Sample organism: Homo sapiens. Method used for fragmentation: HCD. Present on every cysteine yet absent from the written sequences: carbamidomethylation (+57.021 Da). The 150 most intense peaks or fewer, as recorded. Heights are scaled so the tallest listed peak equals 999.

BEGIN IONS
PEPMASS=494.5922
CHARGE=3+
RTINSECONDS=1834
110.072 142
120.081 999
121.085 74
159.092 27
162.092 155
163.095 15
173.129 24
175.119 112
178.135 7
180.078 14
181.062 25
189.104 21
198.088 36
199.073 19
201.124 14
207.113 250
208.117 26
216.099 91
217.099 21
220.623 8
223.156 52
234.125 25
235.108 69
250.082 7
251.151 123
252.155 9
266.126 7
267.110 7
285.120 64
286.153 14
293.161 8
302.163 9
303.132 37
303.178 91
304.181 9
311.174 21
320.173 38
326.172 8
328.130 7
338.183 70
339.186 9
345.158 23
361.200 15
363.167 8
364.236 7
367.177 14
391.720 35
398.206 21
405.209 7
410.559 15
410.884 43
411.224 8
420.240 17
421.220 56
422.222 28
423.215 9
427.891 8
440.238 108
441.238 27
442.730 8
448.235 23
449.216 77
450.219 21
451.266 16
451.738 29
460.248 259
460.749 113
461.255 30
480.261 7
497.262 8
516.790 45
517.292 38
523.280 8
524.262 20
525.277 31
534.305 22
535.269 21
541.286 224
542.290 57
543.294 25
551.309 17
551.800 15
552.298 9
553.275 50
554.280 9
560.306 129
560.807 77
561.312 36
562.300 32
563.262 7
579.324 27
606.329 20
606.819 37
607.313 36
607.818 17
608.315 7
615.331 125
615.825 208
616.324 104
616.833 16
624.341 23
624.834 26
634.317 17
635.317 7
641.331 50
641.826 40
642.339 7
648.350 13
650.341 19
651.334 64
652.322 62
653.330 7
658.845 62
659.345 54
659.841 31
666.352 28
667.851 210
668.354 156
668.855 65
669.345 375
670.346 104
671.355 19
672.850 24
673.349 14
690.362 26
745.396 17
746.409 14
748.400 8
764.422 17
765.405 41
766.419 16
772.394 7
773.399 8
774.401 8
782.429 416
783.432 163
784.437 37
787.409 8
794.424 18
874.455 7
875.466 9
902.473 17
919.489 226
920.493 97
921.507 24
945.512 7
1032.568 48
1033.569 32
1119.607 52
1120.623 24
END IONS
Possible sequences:
1) FSQSLHLQTHQR (0.99)
Elemental formula: C64H100N22O19 | Calculated monoisotopic mass: 1480.7535 Da | Protein match: Zinc finger protein 223 (ZNF223, Q9UK11) | Location: 213-224 | Measured neutral mass: 1480.755 Da | Order not fixed by the main ion series: none
Ions assigned:
- immonium H, 110.072
- immonium F, 120.081
- immonium F iso1, 121.085
- int(SL-CO), 173.129
- y1+, 175.119
- int(SQ-H2O), 198.088
- int(SL), 201.124
- a2+, 207.113
- a2+ iso1, 208.117
- int(SQ), 216.099
- int(SQ) iso1, 217.099
- y3++, 220.623
- int(LH-CO), 223.156
- b2+, 235.108
- int(LH), 251.151
- int(LH) iso1, 252.155
- int(HQ), 266.126
- int(SQS-H2O), 285.120
- y2-NH3+, 286.153
- int(SQS), 303.132
- y2+, 303.178
- y2+ iso1, 304.181
- int(SLH-H2O), 320.173
- y5-H2O++, 326.172
- int(SLH), 338.183
- int(SLH) iso1, 339.186
- b3-H2O+, 345.158
- b3+, 363.167
- int(LHL), 364.236
- int(QTH), 367.177
- y6++, 391.720
- y3-NH3+, 423.215
- y3+, 440.238
- y3+ iso1, 441.238
- int(SLHL), 451.266
- y7-NH3++, 451.738
- y7++, 460.248
- y7++ iso1, 460.749
- y7++ iso2, 461.255
- int(HLQT), 480.261
- y8++, 516.790
- y8++ iso1, 517.292
- y4-H2O+, 523.280
- y4-NH3+, 524.262
- y4+, 541.286
- y4+ iso1, 542.290
- y4+ iso2, 543.294
- y9++, 560.306
- y9++ iso1, 560.807
- y9++ iso2, 561.312
- y10-H2O++, 615.331
- y10-NH3++, 615.825
- y10-NH3++ iso1, 616.324
- y10++, 624.341
- y5-H2O+, 651.334
- y5-NH3+, 652.322
- y5-NH3+ iso1, 653.330
- y11-H2O++, 658.845
- y11-H2O++ iso1, 659.345
- y11-H2O++ iso2, 659.841
- y11++, 667.851
- y11++ iso1, 668.354
- y11++ iso2, 668.855
- y5+, 669.345
- y5+ iso1, 670.346
- y5+ iso2, 671.355
- y6-H2O+, 764.422
- y6-NH3+, 765.405
- y6+, 782.429
- y6+ iso1, 783.432
- y6+ iso2, 784.437
- y7+, 919.489
- y7+ iso1, 920.493
- y8+, 1032.568
- y8+ iso1, 1033.569
- y9+, 1119.607